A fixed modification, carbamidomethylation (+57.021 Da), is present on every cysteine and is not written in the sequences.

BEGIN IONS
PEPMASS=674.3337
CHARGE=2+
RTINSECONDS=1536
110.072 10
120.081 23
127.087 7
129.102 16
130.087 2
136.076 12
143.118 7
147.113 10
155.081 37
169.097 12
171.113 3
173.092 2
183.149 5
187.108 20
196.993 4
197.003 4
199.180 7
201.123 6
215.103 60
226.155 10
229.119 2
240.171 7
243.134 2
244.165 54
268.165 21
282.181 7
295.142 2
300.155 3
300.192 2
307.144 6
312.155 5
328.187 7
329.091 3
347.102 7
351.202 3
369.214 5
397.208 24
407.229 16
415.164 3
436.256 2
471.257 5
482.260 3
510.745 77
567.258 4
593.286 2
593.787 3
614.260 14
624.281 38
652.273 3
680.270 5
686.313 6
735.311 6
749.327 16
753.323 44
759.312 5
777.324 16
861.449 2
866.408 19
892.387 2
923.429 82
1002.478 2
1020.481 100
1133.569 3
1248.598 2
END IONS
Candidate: VDLPGLEGCYPK (confidence 99%)
Modified residues: only the fixed ones | Monoisotopic mass: 1346.6540 Da | Precursor mass error: -0.9 ppm | Matched intensity: 81% | Bond coverage: 11 of 11 | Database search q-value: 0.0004 | Measured neutral mass: 1346.653 Da | Specificity: one end was not made by the enzyme | Order taken from the database: none
Peak labels:
m/z 127.09: int(PG-CO)
m/z 129.10: y1-H2O+
m/z 130.09: y1-NH3+
m/z 136.08: Y immonium
m/z 143.12: int(GL-CO)
m/z 147.11: y1+
m/z 155.08: int(PG)
m/z 171.11: int(GL)
m/z 187.11: a2+
m/z 201.12: int(DL-CO)
m/z 215.10: b2+
m/z 226.16: y2-H2O+
m/z 229.12: int(DL)
m/z 243.13: int(LE)
m/z 244.17: y2+
m/z 268.17: int(LPG)
m/z 300.16: int(GLE)
m/z 300.19: a3+
m/z 328.19: b3+
m/z 329.09: int(EGC-H2O)
m/z 347.10: int(EGC)
m/z 397.21: int(PGLE)
m/z 407.23: y3+
m/z 482.26: b5+
m/z 510.75: y9++
m/z 567.26: y4+
m/z 614.26: int(PGLEGC)
m/z 624.28: y5+
m/z 735.31: y6-H2O+
m/z 753.32: y6+
m/z 866.41: y7+
m/z 923.43: y8+
m/z 1002.48: y9-H2O+
m/z 1020.48: y9+
m/z 1133.57: y10+
m/z 1248.60: y11+

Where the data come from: Organism(s): Homo sapiens. Sample conditions: material: sputum. The digest was prepared with trypsin. Data acquired on Q Exactive HF.